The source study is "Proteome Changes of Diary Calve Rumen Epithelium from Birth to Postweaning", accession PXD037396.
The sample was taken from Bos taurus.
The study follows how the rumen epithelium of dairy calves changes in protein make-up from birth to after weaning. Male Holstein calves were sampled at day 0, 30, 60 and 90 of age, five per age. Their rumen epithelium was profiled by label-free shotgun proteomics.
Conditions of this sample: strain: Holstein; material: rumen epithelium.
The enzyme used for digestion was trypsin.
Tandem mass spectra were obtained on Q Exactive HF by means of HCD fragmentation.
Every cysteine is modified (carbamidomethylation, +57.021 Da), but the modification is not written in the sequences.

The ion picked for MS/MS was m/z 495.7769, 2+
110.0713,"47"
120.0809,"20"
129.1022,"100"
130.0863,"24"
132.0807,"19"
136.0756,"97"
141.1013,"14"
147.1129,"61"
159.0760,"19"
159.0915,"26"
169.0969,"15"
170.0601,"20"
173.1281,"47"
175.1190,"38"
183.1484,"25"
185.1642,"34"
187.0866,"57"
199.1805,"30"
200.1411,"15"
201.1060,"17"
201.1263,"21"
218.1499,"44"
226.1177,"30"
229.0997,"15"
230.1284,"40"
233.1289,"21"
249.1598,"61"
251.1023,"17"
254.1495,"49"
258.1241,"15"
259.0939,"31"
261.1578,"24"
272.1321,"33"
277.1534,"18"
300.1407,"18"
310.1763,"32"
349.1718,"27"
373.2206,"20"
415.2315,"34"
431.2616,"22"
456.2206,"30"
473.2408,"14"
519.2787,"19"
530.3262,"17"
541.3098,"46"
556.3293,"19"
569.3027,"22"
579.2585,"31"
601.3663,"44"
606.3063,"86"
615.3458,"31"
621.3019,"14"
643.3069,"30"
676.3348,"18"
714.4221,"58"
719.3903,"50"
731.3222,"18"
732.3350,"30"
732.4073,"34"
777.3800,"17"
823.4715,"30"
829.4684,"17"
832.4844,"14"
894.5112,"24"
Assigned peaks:
| m/z | ion |
|---|---|
| 147.1129 | y1 +K |
| 349.1718 | y3 +SD |
| 519.2787 | y5 +AV |
| 606.3063 | y6 +S |
| 719.3903 | y7 +I |
| 832.4844 | y8 +L |
| 159.0760 | b2 +AS |
| 129.1022 | y1-H2O |
| 130.0863 | y1-NH3 |
| 254.1495 | b3-H2O |
Sequence: ASLISAVSDK
Estimated probability: 99%
PTMs: none | Theoretical neutral mass: 989.5393 Da | Mass error: -0.1 ppm | Bond coverage: 6 of 9 | Protein: Tumor susceptibility 101 (TSG101, A0AAA9SNC1) | Organism: Bos taurus | Order not shown by the fragments: A1-S2, A6-V7, S8-D9
Probable second peptide in the scan: YPMAVGLNK, charge 2, m/z 496.76; its peaks: y2 261.1578, y4 431.2616, y5 530.3262, y6 601.3663, y7 732.4073